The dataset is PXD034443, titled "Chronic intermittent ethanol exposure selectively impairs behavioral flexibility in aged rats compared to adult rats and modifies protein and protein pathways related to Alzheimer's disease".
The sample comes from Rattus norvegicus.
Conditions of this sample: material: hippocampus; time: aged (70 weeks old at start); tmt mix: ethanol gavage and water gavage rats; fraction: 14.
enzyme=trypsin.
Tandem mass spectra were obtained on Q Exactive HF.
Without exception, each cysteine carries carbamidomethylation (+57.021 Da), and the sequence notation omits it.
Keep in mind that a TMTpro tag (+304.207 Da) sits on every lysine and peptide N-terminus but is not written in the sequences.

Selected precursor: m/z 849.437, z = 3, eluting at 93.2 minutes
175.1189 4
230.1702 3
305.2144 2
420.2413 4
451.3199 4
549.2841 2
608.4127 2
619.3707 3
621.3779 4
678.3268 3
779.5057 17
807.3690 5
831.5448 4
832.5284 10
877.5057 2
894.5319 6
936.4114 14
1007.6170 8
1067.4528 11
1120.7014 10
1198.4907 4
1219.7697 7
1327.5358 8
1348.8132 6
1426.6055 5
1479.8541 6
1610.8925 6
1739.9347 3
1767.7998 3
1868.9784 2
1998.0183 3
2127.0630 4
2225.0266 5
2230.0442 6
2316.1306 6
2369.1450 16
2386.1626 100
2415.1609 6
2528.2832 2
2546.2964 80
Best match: DEEEEMMEVLLDATKR (very strong, 99%)
Molecular formula: C95[13C]14H182N22[15N]4O38S2 | Calculated mass: 2545.2901 Da | Matched intensity: 57% | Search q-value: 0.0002 | Precursor neutral mass: 2545.289 Da | Order not fixed by the main ion series: A13-K15
Matched peaks:
175.1189 4 y1
230.1702 3 ?
305.2144 2 cleaved tag
420.2413 4 b1
451.3199 4 ?
549.2841 2 b2
608.4127 2 ?
619.3707 3 ?
621.3779 4 ?
678.3268 3 b3
779.5057 17 y4
807.3690 5 b4
831.5448 4 ?
832.5284 10 ?
877.5057 2 y5-17
894.5319 6 y5
936.4114 14 b5
1007.6170 8 y6
1067.4528 11 b6
1120.7014 10 y7
1198.4907 4 b7
1219.7697 7 y8
1327.5358 8 b8
1348.8132 6 y9
1426.6055 5 b9
1479.8541 6 y10
1610.8925 6 y11
1739.9347 3 y12
1767.7998 3 b12
1868.9784 2 y13
1998.0183 3 y14
2127.0630 4 y15
2225.0266 5 ?
2230.0442 6 ?
2316.1306 6 ?
2369.1450 16 ?
2386.1626 100 ?
2415.1609 6 ?
2528.2832 2 ?
2546.2964 80 parent